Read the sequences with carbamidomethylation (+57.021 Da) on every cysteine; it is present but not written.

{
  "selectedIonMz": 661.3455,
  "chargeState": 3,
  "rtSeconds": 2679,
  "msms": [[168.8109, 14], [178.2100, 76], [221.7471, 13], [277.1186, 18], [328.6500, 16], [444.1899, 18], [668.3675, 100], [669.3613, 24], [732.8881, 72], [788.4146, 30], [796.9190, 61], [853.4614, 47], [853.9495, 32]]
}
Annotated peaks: b2 277.1186 | y11++ 668.3675 | y12++ 732.8881 | y13++ 796.9190 | y14++ 853.4614
Best candidate: EFIQEPAK[GG]NRPGPQTR, probability 0.90
PTMs: a diglycine remnant of ubiquitin on K8
Chemical formula: C85H136N28O27
Precursor mass error: +0.9 ppm
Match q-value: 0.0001
Protein match: Protein arginine N-methyltransferase 5 (PRMT5, O14744)
Order not shown by the fragments: E1-F2, P6-R16

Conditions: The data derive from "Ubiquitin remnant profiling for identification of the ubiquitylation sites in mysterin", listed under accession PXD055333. Derived from Homo sapiens. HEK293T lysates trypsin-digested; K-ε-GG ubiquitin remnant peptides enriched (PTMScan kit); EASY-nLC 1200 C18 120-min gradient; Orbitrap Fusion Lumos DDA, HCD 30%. The sample: strain: HEK293T; material: cells; genotype: mysterin RZ finger mutant (H4509A) overexpression; extract: K-ε-GG ubiquitin remnant peptide enrichment. Cleaved with trypsin. These are HCD spectra acquired on Orbitrap Fusion Lumos.